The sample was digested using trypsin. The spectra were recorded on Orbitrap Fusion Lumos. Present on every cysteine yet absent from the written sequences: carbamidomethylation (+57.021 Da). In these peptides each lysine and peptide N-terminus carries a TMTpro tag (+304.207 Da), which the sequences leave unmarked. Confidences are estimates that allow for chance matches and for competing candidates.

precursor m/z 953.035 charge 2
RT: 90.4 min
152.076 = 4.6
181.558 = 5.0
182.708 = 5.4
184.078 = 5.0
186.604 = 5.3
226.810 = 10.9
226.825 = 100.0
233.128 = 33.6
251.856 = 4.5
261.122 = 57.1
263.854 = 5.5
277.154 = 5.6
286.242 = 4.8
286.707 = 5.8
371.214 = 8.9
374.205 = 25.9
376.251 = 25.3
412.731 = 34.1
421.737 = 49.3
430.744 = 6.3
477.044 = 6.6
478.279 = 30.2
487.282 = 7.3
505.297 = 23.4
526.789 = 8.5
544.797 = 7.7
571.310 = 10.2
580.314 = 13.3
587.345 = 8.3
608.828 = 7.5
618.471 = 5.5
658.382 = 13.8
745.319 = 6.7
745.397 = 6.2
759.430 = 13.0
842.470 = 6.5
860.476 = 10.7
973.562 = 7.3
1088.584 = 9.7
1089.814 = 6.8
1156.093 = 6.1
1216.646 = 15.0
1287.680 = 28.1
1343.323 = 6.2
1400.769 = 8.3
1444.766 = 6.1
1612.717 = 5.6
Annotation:
* 374.205 = internal-IPY
* 376.251 = b1
* 505.297 = y4
* 587.345 = b3
* 658.382 = b4
* 759.430 = b5
* 842.470 = b6-H2O
* 860.476 = b6
* 973.562 = b7
* 1088.584 = b8
* 1216.646 = b10
* 1287.680 = b11
* 1400.769 = b12
Peptide: APNATTIDAGAIPYLL
Confidence: 99%
Also possible: n/a
Molecular formula: C81[13C]7H142N18[15N]2O26 | Monoisotopic mass: 1904.0580 Da | Share of listed intensity explained: 28% | Protein: Protein translocase subunit SecD (secD, Q6MKZ2) | Residues: 262-277 | Taxon: Bdellovibrio bacteriovorus | Measured neutral mass: 1904.055 Da | Order not shown by the fragments: P2-N3, A9-G10, P13-L16